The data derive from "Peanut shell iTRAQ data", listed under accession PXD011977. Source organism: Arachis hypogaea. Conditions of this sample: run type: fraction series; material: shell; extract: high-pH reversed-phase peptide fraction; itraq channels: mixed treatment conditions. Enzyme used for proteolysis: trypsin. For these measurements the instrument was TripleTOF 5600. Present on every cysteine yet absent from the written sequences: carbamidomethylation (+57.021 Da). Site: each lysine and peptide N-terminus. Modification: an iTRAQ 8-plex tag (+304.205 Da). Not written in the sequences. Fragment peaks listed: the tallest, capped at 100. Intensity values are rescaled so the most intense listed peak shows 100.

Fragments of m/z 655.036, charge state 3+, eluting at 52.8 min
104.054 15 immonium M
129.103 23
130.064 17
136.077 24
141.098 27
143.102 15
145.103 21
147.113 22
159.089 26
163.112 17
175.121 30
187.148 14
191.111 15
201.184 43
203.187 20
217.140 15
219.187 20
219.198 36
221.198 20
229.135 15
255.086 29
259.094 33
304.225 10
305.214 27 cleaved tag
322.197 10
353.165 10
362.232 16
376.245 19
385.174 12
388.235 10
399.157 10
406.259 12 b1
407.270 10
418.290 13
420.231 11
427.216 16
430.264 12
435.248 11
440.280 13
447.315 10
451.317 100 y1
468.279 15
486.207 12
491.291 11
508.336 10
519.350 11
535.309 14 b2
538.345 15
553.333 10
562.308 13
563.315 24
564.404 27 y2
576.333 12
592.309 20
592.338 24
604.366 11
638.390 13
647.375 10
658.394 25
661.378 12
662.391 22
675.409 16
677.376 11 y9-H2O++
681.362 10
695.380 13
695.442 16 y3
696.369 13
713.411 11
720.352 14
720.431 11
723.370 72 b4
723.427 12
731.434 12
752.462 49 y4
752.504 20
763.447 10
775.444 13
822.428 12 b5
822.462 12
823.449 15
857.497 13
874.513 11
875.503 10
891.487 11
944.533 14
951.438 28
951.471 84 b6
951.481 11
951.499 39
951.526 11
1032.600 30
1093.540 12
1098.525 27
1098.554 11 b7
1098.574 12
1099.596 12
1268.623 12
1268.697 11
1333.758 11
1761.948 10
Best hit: TEGMVEFIGMLK
Estimated probability: 99%
Mods: only the fixed ones
Molecular formula: C74[13C]14H147N19[15N]2O24S2
Theoretical neutral mass: 1962.0780 Da
Intensity explained: 24%
Bonds covered: 10 of 11
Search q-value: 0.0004
Precursor neutral mass: 1962.086 Da